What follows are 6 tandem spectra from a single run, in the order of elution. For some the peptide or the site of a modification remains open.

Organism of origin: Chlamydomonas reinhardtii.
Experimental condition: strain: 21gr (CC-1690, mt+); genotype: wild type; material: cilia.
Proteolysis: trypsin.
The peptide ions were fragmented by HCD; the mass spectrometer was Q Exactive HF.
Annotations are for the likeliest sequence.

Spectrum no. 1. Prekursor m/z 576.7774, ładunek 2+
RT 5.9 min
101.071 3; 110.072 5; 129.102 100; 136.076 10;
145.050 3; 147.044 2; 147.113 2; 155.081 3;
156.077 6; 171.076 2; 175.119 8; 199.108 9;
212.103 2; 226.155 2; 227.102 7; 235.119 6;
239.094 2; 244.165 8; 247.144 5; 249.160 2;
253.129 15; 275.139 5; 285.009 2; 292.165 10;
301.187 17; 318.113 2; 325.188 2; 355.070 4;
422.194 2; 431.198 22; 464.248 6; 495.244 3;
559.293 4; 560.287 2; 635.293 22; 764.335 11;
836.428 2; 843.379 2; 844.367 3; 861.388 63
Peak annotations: y9+ (861.388); y7+ (635.293); y9++ (431.198); y8+ (764.335); imm Y (136.076); b2+ (292.165); internal PE-CO (199.108); y1+ (175.119); internal PE (227.102); b2-NH3+ (275.139); y10++ (495.244); y9-NH3+ (844.367); internal KP (226.155); y9-H2O+ (843.379); y9-H2O++ (422.194)
Plausible peptides:
- YKPEGGSGMAR (prob. 0.95)

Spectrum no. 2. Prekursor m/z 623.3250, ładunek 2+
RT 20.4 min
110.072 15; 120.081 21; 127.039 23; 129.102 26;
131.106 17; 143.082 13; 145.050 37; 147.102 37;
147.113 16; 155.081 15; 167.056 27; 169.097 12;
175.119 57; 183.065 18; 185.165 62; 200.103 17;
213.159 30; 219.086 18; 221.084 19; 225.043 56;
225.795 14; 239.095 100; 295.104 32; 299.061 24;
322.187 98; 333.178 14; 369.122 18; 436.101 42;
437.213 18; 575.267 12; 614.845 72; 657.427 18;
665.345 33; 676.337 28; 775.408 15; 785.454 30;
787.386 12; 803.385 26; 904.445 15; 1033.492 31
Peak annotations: a2+ (185.165); y1+ (175.119); y11+ (1033.492); b2+ (213.159); y8+ (676.337); y9+ (775.408); y10+ (904.445)
Plausible peptides:
- LVEEVSSGGGGVR (prob. 0.80)

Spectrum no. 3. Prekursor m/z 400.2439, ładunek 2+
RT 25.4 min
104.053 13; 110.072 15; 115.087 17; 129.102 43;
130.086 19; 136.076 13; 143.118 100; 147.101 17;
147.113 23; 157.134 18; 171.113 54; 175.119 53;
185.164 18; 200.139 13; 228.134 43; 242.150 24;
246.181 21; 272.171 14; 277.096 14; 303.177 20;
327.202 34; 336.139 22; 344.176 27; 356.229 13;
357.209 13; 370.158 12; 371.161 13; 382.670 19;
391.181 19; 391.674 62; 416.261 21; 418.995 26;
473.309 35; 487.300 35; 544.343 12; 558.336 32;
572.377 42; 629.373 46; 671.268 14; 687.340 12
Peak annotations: a2+ (143.118); b2+ (171.113); y1+ (175.119); y7+ (629.373); y5+ (487.300); y6+ (558.336); b3+ (242.150); y4+ (416.261); y3+ (303.177)
Plausible peptides:
- GLAAAIGAR (prob. 0.95)
Another precursor seems to contribute: GGIVVQVK, charge 2, m/z 400.26; its peaks: y1+ (147.113); b3+ (228.134); y2+ (246.181); b4+ (327.202); y4+ (473.309); y5+ (572.377)

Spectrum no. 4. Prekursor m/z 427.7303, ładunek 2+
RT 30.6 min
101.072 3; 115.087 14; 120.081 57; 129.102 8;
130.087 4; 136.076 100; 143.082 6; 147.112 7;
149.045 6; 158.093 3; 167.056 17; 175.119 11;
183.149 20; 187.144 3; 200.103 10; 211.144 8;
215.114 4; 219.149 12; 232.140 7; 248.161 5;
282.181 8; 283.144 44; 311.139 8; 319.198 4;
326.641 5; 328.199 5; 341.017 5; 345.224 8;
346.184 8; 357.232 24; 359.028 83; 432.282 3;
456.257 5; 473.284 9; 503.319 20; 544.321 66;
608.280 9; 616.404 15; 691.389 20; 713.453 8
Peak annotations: imm Y (136.076); y5+ (544.321); imm F (120.081); a2+ (283.144); y6+ (691.389); y1+ (175.119); internal AQ (200.103); y4+ (473.284); y3+ (345.224); b2+ (311.139); y2+ (232.140); y4-NH3+ (456.257); y3-NH3+ (328.199); y2-NH3+ (215.114); imm Q (101.072); y1-NH3+ (158.093)
Plausible peptides:
- YFAQIGR (prob. 0.95)
Another precursor seems to contribute: AAPLALATK, charge 2, m/z 428.27; its peaks: b2+ (143.082); y1+ (147.112); y2+ (248.161); y3+ (319.198); y4+ (432.282); y5+ (503.319); y6+ (616.404); y7+ (713.453)

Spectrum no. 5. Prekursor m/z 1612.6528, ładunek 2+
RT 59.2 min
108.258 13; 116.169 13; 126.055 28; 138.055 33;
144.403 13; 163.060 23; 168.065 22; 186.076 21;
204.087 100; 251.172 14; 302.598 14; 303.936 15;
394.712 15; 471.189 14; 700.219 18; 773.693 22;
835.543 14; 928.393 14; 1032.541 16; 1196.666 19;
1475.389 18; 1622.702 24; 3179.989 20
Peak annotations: nothing assigned
Plausible peptides: unknown

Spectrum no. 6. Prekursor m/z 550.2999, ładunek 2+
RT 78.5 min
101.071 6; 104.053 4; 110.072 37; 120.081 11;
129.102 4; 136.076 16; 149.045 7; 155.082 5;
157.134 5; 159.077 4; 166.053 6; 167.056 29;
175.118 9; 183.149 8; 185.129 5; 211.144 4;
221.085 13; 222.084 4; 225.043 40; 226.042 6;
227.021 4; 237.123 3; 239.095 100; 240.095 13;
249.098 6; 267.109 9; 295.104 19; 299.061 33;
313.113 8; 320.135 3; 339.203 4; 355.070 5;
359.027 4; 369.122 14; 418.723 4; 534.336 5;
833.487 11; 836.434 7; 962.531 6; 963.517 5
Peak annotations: imm H (110.072); y7+ (833.487); imm F (120.081); b2+ (267.109); y1+ (175.118); b2-H2O+ (249.098); y8+ (962.531); y4+ (534.336); b3-H2O+ (320.135)
Plausible peptides:
- HEALDLFVR (prob. 0.75)